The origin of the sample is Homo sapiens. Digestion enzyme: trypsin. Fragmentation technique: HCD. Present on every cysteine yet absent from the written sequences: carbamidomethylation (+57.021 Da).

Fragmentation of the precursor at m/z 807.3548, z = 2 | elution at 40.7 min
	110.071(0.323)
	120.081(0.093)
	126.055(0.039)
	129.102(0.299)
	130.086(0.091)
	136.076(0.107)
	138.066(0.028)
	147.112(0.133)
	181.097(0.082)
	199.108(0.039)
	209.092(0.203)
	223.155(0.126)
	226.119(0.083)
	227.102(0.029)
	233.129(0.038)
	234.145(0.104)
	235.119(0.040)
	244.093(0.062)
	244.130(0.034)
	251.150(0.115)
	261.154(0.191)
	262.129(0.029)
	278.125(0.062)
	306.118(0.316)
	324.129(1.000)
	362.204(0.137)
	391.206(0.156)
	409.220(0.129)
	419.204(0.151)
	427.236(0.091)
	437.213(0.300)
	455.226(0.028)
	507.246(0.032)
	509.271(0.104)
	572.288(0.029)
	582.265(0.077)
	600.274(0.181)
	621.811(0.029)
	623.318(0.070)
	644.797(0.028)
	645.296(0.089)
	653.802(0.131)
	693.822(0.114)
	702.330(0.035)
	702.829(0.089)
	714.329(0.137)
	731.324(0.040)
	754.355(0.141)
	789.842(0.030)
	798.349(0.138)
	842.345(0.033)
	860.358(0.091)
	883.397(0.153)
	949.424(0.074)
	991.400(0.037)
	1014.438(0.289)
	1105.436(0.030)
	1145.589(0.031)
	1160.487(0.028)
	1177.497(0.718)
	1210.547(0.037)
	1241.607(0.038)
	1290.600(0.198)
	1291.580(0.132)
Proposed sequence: Q[Deamidated]GHIYMEMNFTNK
Estimated confidence: firm, 99%
Other possibilities: none
Modified residues: deamidation on Q1
Elemental formula: C70H104N18O22S2
Calculated mass: 1612.7014 Da
Precursor mass error: -3.9 ppm
Matched intensity: 75%
Backbone bonds with an ion: 11 of 12
Source protein: AP-2 complex subunit beta (AP2B1, P63010)
Taxon: Homo sapiens
Peak annotations:
	110.071(0.323) immonium H
	120.081(0.093) immonium F
	126.055(0.039) n/a
	129.102(0.299) y(1)-H2O+
	130.086(0.091) y(1)-NH3+
	136.076(0.107) immonium Y
	138.066(0.028) n/a
	147.112(0.133) y(1)+
	181.097(0.082) n/a
	199.108(0.039) n/a
	209.092(0.203) n/a
	223.155(0.126) int HI-CO
	226.119(0.083) n/a
	227.102(0.029) n/a
	233.129(0.038) n/a
	234.145(0.104) n/a
	235.119(0.040) n/a
	244.093(0.062) n/a
	244.130(0.034) y(2)-NH3+
	251.150(0.115) int HI
	261.154(0.191) y(2)+
	262.129(0.029) n/a
	278.125(0.062) n/a
	306.118(0.316) b(3)-H2O+
	324.129(1.000) b(3)+
	362.204(0.137) y(3)+
	391.206(0.156) n/a
	409.220(0.129) a(4)+
	419.204(0.151) b(4)-H2O+
	427.236(0.091) n/a
	437.213(0.300) b(4)+
	455.226(0.028) n/a
	507.246(0.032) n/a
	509.271(0.104) y(4)+
	572.288(0.029) n/a
	582.265(0.077) b(5)-H2O+
	600.274(0.181) b(5)+
	621.811(0.029) n/a
	623.318(0.070) y(5)+
	644.797(0.028) n/a
	645.296(0.089) n/a
	653.802(0.131) n/a
	693.822(0.114) n/a
	702.330(0.035) n/a
	702.829(0.089) n/a
	714.329(0.137) y(11)++
	731.324(0.040) b(6)+
	754.355(0.141) y(6)+
	789.842(0.030) n/a
	798.349(0.138) precursor-H2O++
	842.345(0.033) b(7)-H2O+
	860.358(0.091) b(7)+
	883.397(0.153) y(7)+
	949.424(0.074) n/a
	991.400(0.037) b(8)+
	1014.438(0.289) y(8)+
	1105.436(0.030) b(9)+
	1145.589(0.031) n/a
	1160.487(0.028) y(9)-NH3+
	1177.497(0.718) y(9)+
	1210.547(0.037) n/a
	1241.607(0.038) n/a
	1290.600(0.198) y(10)+
	1291.580(0.132) n/a